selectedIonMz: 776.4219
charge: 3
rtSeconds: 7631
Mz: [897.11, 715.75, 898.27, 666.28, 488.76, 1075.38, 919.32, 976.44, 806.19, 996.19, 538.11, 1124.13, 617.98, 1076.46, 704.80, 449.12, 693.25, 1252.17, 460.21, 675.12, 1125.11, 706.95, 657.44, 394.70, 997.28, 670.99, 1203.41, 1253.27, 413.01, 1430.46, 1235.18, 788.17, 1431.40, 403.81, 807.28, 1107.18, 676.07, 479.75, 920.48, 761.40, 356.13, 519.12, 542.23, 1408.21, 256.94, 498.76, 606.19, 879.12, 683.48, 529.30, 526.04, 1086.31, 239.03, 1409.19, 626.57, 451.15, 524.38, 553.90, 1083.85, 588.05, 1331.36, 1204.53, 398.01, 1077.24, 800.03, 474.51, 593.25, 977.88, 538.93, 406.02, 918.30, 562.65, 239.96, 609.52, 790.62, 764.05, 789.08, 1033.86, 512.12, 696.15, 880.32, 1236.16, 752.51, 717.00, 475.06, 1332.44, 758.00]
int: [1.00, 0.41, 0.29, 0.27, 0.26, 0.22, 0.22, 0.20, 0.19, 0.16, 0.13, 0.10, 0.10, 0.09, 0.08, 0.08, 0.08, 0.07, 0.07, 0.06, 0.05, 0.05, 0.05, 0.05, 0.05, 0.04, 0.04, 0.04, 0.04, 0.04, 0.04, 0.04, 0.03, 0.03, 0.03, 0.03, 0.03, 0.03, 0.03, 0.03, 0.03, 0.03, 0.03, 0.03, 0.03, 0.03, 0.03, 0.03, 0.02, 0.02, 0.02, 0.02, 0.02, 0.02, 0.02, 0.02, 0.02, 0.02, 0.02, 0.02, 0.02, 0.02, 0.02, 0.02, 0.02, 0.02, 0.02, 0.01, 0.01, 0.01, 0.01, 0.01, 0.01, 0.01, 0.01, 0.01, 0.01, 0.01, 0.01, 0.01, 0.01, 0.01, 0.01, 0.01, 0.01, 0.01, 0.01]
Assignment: (tmtpro)-TLSSIIGVQQVPEEETHR [99%]
Chemical formula: C94[13C]7H168N26[15N]2O34 | Precursor error: -0.6 ppm | Explained intensity: 79% | Bonds covered: 12 of 17 | Stretches of unproven order: T1-L2, P12-E13, T16-R18
Explained peaks: 413.01: y3 | 670.99: y5 | 897.11: y7 | 449.12: y7++ | 996.19: y8 | 1124.13: y9 | 704.80: y12++ | 761.40: y13++ | 519.12: b2 | 606.19: b3 | 693.25: b4 | 806.19: b5 | 919.32: b6 | 976.44: b7 | 488.76: b7++ | 1075.38: b8 | 538.11: b8++ | 1203.41: b9 | 666.28: b10++ | 1430.46: b11 | 715.75: b11++ | 879.12: y7-H2O | 675.12: b4-H2O | 788.17: b5-H2O | 617.98: y10-NH3++ or y10-H2O++ | 789.08: b5-H2O iso1 | 807.28: b5 iso1 | 880.32: y7-H2O iso1 | 898.27: y7 iso1 | 920.48: b6 iso1 | 997.28: y8 iso1 | 1076.46: b8 iso1 | 1125.11: y9 iso1 | 1204.53: b9 iso1 | 1431.40: b11 iso1

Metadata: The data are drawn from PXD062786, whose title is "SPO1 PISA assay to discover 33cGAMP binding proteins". The origin of the sample is Bacillus phage SPO1. The protein sample was treated with trypsin for digestion. Note that the data were acquired on Orbitrap Eclipse with CID fragmentation. The fragment scans are low resolution (about ±0.5 m/z).